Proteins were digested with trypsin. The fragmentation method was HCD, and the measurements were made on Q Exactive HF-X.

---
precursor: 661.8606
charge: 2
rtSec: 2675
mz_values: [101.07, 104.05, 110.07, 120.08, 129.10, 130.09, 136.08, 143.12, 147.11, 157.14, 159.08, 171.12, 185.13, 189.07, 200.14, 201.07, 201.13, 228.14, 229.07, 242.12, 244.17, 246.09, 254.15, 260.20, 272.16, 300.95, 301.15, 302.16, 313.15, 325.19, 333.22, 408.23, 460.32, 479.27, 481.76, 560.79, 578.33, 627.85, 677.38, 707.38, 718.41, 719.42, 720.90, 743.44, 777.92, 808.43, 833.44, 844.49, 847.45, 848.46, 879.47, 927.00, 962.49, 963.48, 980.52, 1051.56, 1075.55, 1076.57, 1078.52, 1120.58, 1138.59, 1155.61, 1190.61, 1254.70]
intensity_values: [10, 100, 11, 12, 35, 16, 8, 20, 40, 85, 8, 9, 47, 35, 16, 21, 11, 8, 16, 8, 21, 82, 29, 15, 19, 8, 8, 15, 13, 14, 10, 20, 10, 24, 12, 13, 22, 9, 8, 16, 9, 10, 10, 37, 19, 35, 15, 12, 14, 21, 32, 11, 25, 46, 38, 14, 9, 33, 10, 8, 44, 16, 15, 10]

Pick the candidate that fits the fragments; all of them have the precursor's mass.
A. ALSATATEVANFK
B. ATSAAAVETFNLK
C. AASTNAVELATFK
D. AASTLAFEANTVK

Chosen: A (ALSATATEVANFK).

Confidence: 99%
Annotated peaks: a(2) (157.14), b(2) (185.13), y(9)-NH3 (963.48), y(11) (1138.59), y(1) (147.11), y(9) (980.52), y(7) (808.43), y(1)-H2O (129.10), y(8) (879.47), b(3)-H2O (254.15), y(4) (479.27), y(5) (578.33), a(3) (244.17), y(3) (408.23), internal-VA-CO (143.12), b(3) (272.16), y(1)-NH3 (130.09), y(6) (707.38), b(4)-H2O (325.19), y(10) (1051.56), y(11)-H2O 2+ (560.79), y(9)-H2O 2+ (481.76), immonium F (120.08), internal-LS (201.13), internal-VA (171.12), internal-SA (159.08), y(11)-H2O (1120.58)